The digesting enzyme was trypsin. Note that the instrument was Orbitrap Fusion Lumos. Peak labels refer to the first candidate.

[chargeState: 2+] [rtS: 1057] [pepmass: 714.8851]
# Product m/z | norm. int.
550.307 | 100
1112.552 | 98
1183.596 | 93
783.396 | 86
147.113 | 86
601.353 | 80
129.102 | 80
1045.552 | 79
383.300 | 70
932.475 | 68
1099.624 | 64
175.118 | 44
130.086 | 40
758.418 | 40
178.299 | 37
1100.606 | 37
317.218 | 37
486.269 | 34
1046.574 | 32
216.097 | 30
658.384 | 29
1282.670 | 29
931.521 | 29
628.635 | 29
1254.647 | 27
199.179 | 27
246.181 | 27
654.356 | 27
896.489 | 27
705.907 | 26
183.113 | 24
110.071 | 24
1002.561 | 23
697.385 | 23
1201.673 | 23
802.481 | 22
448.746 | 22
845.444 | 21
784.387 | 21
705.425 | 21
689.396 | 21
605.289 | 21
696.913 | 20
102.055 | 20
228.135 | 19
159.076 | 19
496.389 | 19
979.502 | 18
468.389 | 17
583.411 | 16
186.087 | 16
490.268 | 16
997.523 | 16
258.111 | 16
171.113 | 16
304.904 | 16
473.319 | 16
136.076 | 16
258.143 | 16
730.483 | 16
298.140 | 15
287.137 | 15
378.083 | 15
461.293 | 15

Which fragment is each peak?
{"147.113": "y1 +K", "246.181": "y2 +V", "317.218": "y3 +A", "486.269": "b4", "654.356": "b6 +PA", "783.396": "b7 +E", "896.489": "b8 +L", "448.746": "b8^2", "997.523": "b9 +T", "1112.552": "b10 +D", "1183.596": "b11 +A", "1282.670": "b12 +V", "129.102": "y1-18", "130.086": "y1-17", "1254.647": "y12-18", "490.268": "b9-18^2", "298.140": "int(EPA)", "102.055": "Imm-E"}

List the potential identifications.
1) RLSEPAELTDAVK, 99%